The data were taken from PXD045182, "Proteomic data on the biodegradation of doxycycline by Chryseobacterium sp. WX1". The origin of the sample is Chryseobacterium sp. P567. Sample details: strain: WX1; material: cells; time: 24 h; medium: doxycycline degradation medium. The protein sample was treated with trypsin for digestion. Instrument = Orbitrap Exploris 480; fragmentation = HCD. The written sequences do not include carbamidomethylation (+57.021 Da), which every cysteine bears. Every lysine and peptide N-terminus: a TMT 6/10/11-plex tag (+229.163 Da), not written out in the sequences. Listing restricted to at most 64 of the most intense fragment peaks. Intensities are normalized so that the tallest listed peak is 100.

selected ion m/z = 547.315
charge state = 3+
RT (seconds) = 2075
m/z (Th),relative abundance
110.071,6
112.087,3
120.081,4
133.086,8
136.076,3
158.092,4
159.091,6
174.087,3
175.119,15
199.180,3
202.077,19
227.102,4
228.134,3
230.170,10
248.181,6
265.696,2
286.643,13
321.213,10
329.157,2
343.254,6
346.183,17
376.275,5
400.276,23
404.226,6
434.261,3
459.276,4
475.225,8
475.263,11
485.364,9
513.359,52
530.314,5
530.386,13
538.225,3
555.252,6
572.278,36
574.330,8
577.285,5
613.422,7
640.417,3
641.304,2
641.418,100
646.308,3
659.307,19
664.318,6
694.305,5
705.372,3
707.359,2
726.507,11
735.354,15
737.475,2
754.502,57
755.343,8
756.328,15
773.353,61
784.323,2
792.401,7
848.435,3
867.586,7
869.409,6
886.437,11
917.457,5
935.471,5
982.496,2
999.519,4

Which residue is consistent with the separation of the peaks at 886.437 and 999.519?
With a residue mass of 113.084, leucine or isoleucine (L/I) matches the gap of 113.082.

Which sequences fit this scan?
LGIQLINSPEGNR (confidence 99%)

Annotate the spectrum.
175.119 y1
346.183 y3
475.225 y4
572.278 y5
286.643 y5++
659.307 y6
773.353 y7
886.437 y8
999.519 y9
343.254 b1
400.276 b2
513.359 b3
641.418 b4
754.502 b5
867.586 b6
158.092 y1-NH3
329.157 y3-NH3
555.252 y5-NH3
641.304 y6-H2O
755.343 y7-H2O
756.328 y7-NH3
869.409 y8-NH3
982.496 y9-NH3
737.475 b5-NH3
485.364 a3
613.422 a4
726.507 a5
227.102 int PE
228.134 int IN
112.087 immonium R-NH3
230.170 intact tag

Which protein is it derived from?
Hydroxyacid dehydrogenase (EG352_13580, A0AAD0YUR9, Chryseobacterium indologenes), residues 85 to 97 (other genes whose proteins hold it: 5).